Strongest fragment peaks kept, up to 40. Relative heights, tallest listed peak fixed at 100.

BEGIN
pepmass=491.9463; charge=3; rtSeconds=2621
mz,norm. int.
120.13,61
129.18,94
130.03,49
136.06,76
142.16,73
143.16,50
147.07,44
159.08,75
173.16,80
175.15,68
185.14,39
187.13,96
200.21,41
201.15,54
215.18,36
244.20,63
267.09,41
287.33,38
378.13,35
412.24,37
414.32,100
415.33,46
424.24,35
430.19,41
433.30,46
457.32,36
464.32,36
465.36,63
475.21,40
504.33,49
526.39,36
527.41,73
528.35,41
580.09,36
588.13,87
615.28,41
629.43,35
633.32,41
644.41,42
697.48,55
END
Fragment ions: 147.07: y1; 200.21: a2; 475.21: y5
Best candidate: NLQATGLSTLGSALK
Confidence in the match: 0.60
Alternative assignments: anything else (confidence 0.40)
Neutral mass: 1472.817 Da

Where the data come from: Species: Exaiptasia diaphana. The sample: material: host tissue fraction (symbionts removed). Digestion: trypsin. Fragmentation: HCD; instrument: Orbitrap Fusion Lumos. Expect fragment mass errors of up to 0.5 m/z.